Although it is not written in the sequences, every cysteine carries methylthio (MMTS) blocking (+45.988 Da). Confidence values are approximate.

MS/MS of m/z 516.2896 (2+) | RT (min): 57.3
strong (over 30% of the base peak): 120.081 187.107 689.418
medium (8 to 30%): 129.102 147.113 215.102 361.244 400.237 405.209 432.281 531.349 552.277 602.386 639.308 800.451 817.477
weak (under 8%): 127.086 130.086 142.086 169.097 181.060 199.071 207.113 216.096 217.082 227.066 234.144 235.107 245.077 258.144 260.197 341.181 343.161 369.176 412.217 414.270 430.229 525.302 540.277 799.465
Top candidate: DVQSAVATIK
Chance of being right: 0.99
Also possible: nothing close
Chemical formula: C44H78N12O16 | Calculated monoisotopic mass: 1030.5659 Da | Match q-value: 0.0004 | Taxon: Marchantia polymorpha
Peaks accounted for: 187.107 a2, 689.418 y7, 817.477 y8, 432.281 y4, 400.237 y8-H2O^2, 215.102 b2, 800.451 y8-NH3, 147.113 y1, 361.244 y3, 531.349 y5, 602.386 y6, 129.102 y1-H2O, 260.197 y2, 130.086 y1-NH3, 799.465 y8-H2O, 343.161 b3, 258.144 internal-SAV, 414.270 y4-H2O, 216.096 internal-QS

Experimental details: The sample material stems from Marchantia polymorpha. Proteins were subjected to digestion with trypsin. Mass spectrometer: Orbitrap Exploris 480. Fragmentation method: HCD.